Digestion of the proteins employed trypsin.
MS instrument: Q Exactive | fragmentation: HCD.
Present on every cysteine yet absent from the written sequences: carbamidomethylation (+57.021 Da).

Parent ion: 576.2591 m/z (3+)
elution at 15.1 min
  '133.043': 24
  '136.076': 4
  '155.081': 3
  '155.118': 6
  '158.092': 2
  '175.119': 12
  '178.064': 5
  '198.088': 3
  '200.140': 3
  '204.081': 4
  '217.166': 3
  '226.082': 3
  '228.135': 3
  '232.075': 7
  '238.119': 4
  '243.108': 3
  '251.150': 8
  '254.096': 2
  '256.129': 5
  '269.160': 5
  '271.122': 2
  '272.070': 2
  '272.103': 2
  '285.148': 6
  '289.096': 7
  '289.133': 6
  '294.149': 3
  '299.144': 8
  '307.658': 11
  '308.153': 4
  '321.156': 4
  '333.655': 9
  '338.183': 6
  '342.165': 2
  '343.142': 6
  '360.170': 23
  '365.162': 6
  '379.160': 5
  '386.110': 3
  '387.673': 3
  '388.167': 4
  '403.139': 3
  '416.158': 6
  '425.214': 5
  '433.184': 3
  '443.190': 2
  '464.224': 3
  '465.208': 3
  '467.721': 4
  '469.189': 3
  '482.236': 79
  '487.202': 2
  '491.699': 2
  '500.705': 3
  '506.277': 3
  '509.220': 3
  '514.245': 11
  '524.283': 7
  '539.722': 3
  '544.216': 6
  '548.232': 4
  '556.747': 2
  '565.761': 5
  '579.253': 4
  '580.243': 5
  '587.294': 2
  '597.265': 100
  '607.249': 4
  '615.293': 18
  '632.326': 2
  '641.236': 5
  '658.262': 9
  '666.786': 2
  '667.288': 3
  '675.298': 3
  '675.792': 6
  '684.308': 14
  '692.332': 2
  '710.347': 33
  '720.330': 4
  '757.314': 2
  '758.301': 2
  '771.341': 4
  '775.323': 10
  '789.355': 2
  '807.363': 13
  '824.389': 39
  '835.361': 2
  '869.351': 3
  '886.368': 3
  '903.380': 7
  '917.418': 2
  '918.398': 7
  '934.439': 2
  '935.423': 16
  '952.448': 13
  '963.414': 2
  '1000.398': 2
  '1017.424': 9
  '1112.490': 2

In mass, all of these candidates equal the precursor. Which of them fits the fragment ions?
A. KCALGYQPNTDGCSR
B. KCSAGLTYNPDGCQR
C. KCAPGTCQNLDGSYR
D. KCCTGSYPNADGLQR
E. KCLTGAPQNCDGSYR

C
Counting the matched b and y ions gives 4 for A, 2 for B, 22 for C, 2 for D and 7 for E.

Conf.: firm, 99%
Peak identities:
ion	m/z
y1	175.119
y2	338.183
y3	425.214
y4	482.236
y5	597.265
y6	710.347
y7	824.389
y8	952.448
y9	1112.490
y9++	556.747
y12++	684.308
b2	289.133
b3	360.170
b5	514.245
b6	615.293
b6++	308.153
b7	775.323
b7++	388.167
b8	903.380
b9	1017.424
b9++	509.220
b10++	565.761
y1-NH3	158.092
y2-NH3	321.156
y4-H2O	464.224
y4-NH3	465.208
y5-H2O	579.253
y6-H2O	692.332
y7-NH3	807.363
y8-H2O	934.439
y8-NH3	935.423
y8-H2O++	467.721
y9-NH3++	548.232
y12-H2O++	675.298
y12-NH3++	675.792
b2-H2O	271.122
b2-NH3	272.103
b3-NH3	343.142
b6-H2O++	299.144
b7-H2O	757.314
b7-NH3	758.301
b7-H2O++	379.160
b8-H2O++	443.190
b9-NH3	1000.398
b9-NH3++	500.705
a6	587.294
int. PG	155.081
int. NL-CO	200.140
int. CA-CO	204.081
int. NL	228.135
int. CA	232.075
int. PGT-H2O	238.119
int. QN	243.108
int. PGT	256.129
int. CQ	289.096
int. CQN	403.139
int. PGTC	416.158
int. PGTCQ	544.216
int. PGTCQN	658.262
Imm-C(cam)	133.043
Imm-Y	136.076